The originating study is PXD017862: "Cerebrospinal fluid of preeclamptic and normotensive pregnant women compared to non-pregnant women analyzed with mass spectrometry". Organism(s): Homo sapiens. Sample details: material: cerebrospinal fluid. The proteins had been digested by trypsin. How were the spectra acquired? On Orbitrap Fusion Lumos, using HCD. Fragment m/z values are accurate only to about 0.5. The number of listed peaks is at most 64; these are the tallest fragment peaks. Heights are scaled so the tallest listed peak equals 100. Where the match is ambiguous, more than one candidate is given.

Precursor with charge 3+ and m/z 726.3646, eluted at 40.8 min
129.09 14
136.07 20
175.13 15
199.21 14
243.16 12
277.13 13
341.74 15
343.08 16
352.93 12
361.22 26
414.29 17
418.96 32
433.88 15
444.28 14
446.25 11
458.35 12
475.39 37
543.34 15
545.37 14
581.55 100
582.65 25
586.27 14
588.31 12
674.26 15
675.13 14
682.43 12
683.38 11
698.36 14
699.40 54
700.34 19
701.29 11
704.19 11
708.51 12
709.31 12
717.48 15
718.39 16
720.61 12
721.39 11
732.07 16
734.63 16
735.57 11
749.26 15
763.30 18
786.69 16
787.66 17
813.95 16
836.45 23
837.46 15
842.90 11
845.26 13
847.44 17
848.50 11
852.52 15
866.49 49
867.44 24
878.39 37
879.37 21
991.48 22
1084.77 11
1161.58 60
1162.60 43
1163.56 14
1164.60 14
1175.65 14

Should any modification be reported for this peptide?
Modifications to report: none.

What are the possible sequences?
LGCSLNQNSVPDIHGVEAPAR
Probability: 99%

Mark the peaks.
* 581.55 = y11^2
* 1161.58 = y11
* 699.40 = y7
* 1162.60 = y11 13C
* 475.39 = y9^2
* 418.96 = y8^2
* 361.22 = b4
* 836.45 = y8
* 700.34 = y7 13C
* 414.29 = y4
* 837.46 = y8 13C
* 543.34 = y5
* 852.52 = y16^2
* 175.13 = y1
* 674.26 = y13^2
* 698.36 = b7-H2O
* 720.61 = prec-H2O^3
* 588.31 = b6
* 446.25 = a5

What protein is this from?
Dystroglycan 1 (DAG1, Q14118), residues 262 to 282.

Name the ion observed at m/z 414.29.
m/z 414.29, ion y4, the last 4 residues (APAR), charge 1+.